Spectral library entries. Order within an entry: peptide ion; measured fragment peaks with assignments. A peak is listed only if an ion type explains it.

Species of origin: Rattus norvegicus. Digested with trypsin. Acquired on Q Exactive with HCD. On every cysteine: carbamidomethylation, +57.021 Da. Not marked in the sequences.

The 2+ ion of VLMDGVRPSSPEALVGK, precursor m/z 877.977
mass: 147.113; ab: 220; ann: y1+
mass: 185.092; ab: 55; ann: PS internal
mass: 185.165; ab: 250; ann: a2+
mass: 186.125; ab: 162; ann: y2-H2O+
mass: 187.108; ab: 65; ann: y2-NH3+
mass: 204.135; ab: 999; ann: y2+
mass: 213.159; ab: 274; ann: b2+
mass: 298.143; ab: 101; ann: PEA internal
mass: 303.203; ab: 492; ann: y3+
mass: 416.289; ab: 124; ann: y4+
mass: 487.329; ab: 108; ann: y5+
mass: 569.255; ab: 48; ann: PSSPEA internal
mass: 634.818; ab: 41; ann: b12++
mass: 648.871; ab: 125; ann: y13++
mass: 670.338; ab: 112; ann: b13++
mass: 713.407; ab: 42; ann: y7+
mass: 771.421; ab: 134; ann: b7+
mass: 984.545; ab: 69; ann: y10+
mass: 1042.539; ab: 134; ann: b10+
mass: 1268.616; ab: 186; ann: b12+
mass: 1339.663; ab: 340; ann: b13+
mass: 1424.765; ab: 131; ann: a14+
mass: 1452.753; ab: 404; ann: b14+
mass: 1523.826; ab: 183; ann: a15+
mass: 1551.819; ab: 347; ann: b15+
mass: 1608.859; ab: 88; ann: b16+
Confidence: 99%

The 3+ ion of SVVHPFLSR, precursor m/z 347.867
mass: 157.108; ab: 12; ann: y1-H2O+
mass: 158.092; ab: 217; ann: y1-NH3+
mass: 159.113; ab: 173; ann: a2+
mass: 175.119; ab: 999; ann: y1+
mass: 187.108; ab: 18; ann: b2+
mass: 209.140; ab: 37; ann: VH-CO internal
mass: 233.166; ab: 55; ann: FL-CO internal
mass: 237.135; ab: 94; ann: VH internal
mass: 245.128; ab: 17; ann: y2-NH3+
mass: 261.160; ab: 20; ann: FL internal
mass: 310.181; ab: 16; ann: y5++
mass: 375.232; ab: 19; ann: y3+
mass: 522.301; ab: 24; ann: y4+
mass: 619.356; ab: 216; ann: y5+
Confidence: 98%

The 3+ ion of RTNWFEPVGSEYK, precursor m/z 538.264
mass: 147.113; ab: 283; ann: y1+
mass: 159.092; ab: 157; ann: imm W
mass: 310.176; ab: 232; ann: y2+
mass: 372.201; ab: 185; ann: b3+
mass: 530.280; ab: 223; ann: a4+
mass: 558.279; ab: 590; ann: b4+
mass: 583.272; ab: 473; ann: y5+
mass: 677.348; ab: 245; ann: a5+
mass: 682.336; ab: 177; ann: y6+
mass: 705.348; ab: 442; ann: b5+
mass: 779.392; ab: 999; ann: y7+
mass: 806.390; ab: 204; ann: a6+
mass: 834.387; ab: 391; ann: b6+
mass: 890.428; ab: 140; ann: y8-H2O+
mass: 908.437; ab: 104; ann: y8+
Confidence: 99%